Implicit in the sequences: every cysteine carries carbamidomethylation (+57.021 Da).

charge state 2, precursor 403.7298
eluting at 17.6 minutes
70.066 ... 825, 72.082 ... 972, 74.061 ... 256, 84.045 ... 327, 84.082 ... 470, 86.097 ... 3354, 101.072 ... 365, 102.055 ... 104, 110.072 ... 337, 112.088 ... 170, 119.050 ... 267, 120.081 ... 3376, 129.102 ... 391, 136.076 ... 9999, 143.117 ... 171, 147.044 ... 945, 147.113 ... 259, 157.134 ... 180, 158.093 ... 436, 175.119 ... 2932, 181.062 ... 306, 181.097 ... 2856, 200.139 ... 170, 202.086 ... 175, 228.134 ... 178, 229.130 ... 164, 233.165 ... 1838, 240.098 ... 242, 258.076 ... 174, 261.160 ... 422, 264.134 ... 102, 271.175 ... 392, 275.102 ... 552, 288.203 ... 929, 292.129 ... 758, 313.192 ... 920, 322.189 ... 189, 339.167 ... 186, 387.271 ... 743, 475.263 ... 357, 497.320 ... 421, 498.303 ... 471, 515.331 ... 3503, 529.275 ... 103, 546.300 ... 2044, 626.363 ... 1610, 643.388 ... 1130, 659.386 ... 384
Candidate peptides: {"FLAATGAR": "60%", "FLAQTAR": "10%", "another sequence or form": "30%"}
More than one peptide fits the precursor and some of the fragments.
Neutral mass: 805.445 Da
Peak labels (first sequence): 175.119 y(1), 475.263 y(5), 546.300 y(6), 659.386 y(7), 261.160 b(2), 158.093 y(1)-NH3, 229.130 y(2)-NH3, 529.275 y(6)-NH3, 233.165 a(2), 74.061 Imm-T, 86.097 Imm-L/I, 112.088 Imm-R-NH3, 120.081 Imm-F

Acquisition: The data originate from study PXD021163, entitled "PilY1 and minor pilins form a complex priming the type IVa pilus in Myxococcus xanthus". The material is from Myxococcus xanthus DK 1622. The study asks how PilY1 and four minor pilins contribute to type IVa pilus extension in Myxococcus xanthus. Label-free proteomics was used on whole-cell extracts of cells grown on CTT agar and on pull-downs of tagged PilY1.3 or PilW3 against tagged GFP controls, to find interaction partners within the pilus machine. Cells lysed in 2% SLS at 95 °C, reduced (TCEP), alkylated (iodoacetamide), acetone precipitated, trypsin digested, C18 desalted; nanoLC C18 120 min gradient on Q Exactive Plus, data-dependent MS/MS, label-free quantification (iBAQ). The peptides come from proteins digested with trypsin.